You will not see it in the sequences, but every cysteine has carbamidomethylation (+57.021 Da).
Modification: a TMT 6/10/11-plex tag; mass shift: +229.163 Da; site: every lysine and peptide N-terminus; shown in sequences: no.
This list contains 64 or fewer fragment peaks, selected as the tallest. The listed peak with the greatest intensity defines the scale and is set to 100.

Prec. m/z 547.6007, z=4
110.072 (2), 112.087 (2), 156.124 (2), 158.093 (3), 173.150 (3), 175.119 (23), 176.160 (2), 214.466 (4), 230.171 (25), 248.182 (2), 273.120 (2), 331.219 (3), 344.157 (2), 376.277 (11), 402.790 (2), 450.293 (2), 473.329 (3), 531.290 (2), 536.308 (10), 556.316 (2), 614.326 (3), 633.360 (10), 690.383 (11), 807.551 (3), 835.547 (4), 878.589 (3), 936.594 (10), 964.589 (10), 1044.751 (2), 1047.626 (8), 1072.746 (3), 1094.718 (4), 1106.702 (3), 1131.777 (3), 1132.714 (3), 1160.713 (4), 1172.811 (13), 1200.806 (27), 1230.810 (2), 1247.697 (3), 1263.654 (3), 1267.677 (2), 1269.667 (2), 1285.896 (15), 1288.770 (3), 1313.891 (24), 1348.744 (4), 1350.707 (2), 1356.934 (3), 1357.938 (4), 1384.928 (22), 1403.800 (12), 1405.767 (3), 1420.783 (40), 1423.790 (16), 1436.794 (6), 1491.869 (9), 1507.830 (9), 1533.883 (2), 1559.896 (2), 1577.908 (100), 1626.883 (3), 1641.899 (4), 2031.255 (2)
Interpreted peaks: 376.277 (y1 +K); 536.308 (y2 +C); 633.360 (y3 +P); 690.383 (y4 +G); 1072.746 (b3 +KKQ); 1200.806 (b4 +Q); 1313.891 (b5 +L); 1384.928 (b6 +A); 1044.751 (a3); 1172.811 (a4); 1285.896 (a5); 1356.934 (a6); 230.171 (intact tag); 1357.938 (a6 13C)
Possible peptides: {"KKQQLAIGPCK": "99%"}
Elemental formula: C87[13C]16H179N21[15N]4O23S; Theoretical neutral mass: 2186.3745 Da; Precursor error: -0.3 ppm; Share of listed intensity explained: 34%; Protein: Arf-GAP with GTPase, ANK repeat and PH domain-containing protein 3 (AGAP3, Q96P47); Residues: 254-264; Species: Homo sapiens; Neutral mass: 2186.374 Da

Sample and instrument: Sample from Homo sapiens. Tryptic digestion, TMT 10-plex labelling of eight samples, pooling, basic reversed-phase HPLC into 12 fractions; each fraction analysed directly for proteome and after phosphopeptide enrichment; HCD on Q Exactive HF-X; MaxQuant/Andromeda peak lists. Sample details: strain: iPSC line with NKX2-1 GFP and SFTPC tdTomato reporters; material: iPSC-derived alveolar epithelial type 2 cells; genotype: doxycycline-inducible KRAS G12D in AAVS1; extract: whole proteome; tmt mix: doxycycline vs vehicle. Protease used: trypsin. Data acquired on Q Exactive HF-X. Multiply charged fragments may be listed at their singly charged m/z, since the data were charge-deconvoluted.